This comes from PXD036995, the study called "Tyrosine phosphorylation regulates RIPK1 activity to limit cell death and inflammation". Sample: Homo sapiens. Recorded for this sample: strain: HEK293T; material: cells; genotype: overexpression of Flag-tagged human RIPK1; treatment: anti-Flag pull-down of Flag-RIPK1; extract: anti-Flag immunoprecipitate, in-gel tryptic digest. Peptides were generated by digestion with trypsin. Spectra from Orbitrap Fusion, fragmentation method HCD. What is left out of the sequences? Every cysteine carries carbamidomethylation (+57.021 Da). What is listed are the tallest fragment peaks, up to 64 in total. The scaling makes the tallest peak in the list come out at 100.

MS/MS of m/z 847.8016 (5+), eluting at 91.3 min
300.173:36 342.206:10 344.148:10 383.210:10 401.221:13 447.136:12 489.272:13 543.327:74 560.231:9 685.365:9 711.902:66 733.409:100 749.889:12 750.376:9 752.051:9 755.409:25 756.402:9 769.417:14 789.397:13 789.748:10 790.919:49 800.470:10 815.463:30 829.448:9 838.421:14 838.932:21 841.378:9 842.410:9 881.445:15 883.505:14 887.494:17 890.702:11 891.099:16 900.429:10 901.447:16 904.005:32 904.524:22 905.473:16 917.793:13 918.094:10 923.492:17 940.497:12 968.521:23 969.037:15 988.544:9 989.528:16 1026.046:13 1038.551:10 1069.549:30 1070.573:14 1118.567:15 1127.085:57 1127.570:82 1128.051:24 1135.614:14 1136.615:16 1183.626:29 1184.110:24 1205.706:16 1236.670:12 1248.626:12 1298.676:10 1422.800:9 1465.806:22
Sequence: LWTLSANDM(ox)EDDSM(ox)DLIDSDELLDPEDLKKPDPASLR (prob. 0.90)
Modified residues: oxidation on M9 and oxidation on M14; Molecular formula: C179H284N44O70S2; Intensity explained: 46%; Bonds covered: 14 of 36; From protein: Anamorsin (CIAPIN1, Q6FI81); Precursor neutral mass: 4233.972 Da; Order taken from the database: L1-W2, L4-D8, M9-L16, P25-K29, P31-D32, P33-R37
Peaks accounted for: 543.327 y5; 755.409 y7; 883.505 y8; 1465.806 y13; 733.409 y13 2+; 489.272 y13 3+; 790.919 y14 2+; 904.005 y16 2+; 968.521 y17 2+; 1026.046 y18 2+; 1069.549 y19 2+; 1127.085 y20 2+; 1183.626 y21 2+; 300.173 b2; 401.221 b3; 901.447 b8; 1118.567 y20-NH3 2+; 383.210 b3-H2O; 342.206 DLI internal; 447.136 EDDS internal